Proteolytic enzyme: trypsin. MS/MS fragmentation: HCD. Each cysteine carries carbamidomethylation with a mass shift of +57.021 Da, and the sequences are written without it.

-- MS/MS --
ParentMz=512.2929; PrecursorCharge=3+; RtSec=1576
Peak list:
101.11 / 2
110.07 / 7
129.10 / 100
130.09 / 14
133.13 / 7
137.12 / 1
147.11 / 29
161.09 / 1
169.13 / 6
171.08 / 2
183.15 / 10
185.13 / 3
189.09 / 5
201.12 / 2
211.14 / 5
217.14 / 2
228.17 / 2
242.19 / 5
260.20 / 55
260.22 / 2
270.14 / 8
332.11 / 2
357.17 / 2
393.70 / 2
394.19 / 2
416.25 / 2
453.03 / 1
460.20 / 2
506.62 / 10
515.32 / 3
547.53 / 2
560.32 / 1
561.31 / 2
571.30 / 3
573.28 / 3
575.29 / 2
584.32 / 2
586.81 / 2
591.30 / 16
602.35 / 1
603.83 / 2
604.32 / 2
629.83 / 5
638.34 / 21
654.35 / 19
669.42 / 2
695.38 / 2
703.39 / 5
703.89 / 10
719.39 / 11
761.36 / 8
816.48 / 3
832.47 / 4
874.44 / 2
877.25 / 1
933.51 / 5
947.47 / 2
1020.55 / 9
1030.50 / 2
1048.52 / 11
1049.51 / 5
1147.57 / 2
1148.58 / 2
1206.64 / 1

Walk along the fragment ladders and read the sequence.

At charge 3+, a precursor m/z of 512.2929 gives a neutral mass of 1533.857 Da.

With water plus a proton (19.018) as the starting point, the y ladder from the C-terminus reads:
y1 147.11: +128.09 = K
y2 260.20: +113.09 = L/I
y? 591.30: +331.10 = a gap of unknown composition
y? 719.39: +128.09 = K
y? 832.47: +113.08 = L/I
y? 933.51: +101.04 = T
y? 1020.55: +87.04 = S
y? 1206.64: +186.09 = a gap (could be W, or S + V, in either order)
Delta mass, final y ion to intact peptide (MH+): 328.22 = a gap of unknown composition

b ladder, starting at 1.007 for a proton, read from the N-terminus:
b2 228.17: +227.16 = a gap (could be K + V, in either order)
b4 416.25: +188.08 = a gap (could be G + M, or S + T, in either order)
b5 515.32: +99.07 = V
b6 602.35: +87.03 = S
b7 703.39: +101.04 = T
b8 816.48: +113.09 = L/I

The complement of y 1206.64 lies 101.06 from b 228.17: T
The complement of y 1206.64 lies 87.02 from b 416.25: S

What the steps support is <227.16>TSVSTLK<331.10>LK; they leave the rest open. Leu and Ile weigh the same, so both are written L.

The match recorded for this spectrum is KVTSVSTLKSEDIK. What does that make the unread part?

227.16 = KV (calculated 227.163)
331.10 = SED (calculated 331.102)
Peptide mass: 1533.861 Da (calculated).

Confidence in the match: 99%
Peak identities:
147.11: y1 +K
260.20: y2 +I
591.30: y5 +SED
719.39: y6 +K
832.47: y7 +L
933.51: y8 +T
1020.55: y9 +S
560.32: y10++ +V
1206.64: y11 +S
603.83: y11++
654.35: y12++ +T
703.89: y13++ +V
228.17: b2 +KV
416.25: b4 +TS
515.32: b5 +V
602.35: b6 +S
703.39: b7 +T
816.48: b8 +L
638.34: b12++
129.10: y1-H2O
130.09: y1-NH3
242.19: y2-H2O
573.28: y5-H2O
695.38: y13-NH3++
211.14: b2-NH3
629.83: b12-NH3++
101.11: a1
506.62: precursor-NH3+++
161.09: TS-CO internal
171.08: TS-H2O internal
189.09: TS internal
201.12: VT internal
332.11: SED internal
460.20: KSED internal
604.32: y11++ 13C